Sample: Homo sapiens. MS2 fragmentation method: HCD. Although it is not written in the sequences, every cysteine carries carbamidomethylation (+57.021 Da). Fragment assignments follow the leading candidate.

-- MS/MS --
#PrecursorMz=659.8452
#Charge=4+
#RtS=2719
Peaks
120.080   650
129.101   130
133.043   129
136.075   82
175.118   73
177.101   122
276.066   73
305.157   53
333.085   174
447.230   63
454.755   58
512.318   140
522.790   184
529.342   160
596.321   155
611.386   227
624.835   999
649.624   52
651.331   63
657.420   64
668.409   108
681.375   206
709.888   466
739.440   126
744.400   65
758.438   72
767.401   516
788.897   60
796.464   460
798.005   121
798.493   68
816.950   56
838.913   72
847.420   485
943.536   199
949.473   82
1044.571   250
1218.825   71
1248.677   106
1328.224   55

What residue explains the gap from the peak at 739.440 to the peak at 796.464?
The match is glycine (G): gap 57.024, residue mass 57.021.

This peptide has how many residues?
26 residues long.

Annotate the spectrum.
y1: 175.118
y5: 529.342
y10: 1044.571
y10++: 522.790
y11++: 596.321
y12: 1248.677
y12++: 624.835
y13++: 681.375
y14++: 709.888
y15++: 767.401
y16++: 847.420
y18++: 949.473
b5: 512.318
b6: 611.386
b7: 668.409
b8: 739.440
b9: 796.464
b10: 943.536
y16-NH3++: 838.913
int. CD: 276.066
int. CDG: 333.085
imm(F): 120.080
imm(C(cam)): 133.043

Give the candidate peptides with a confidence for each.
KNVVAVGAGFCDGLGFGDNTKAAVIR
Estimated confidence: confident
Other candidates: none in contention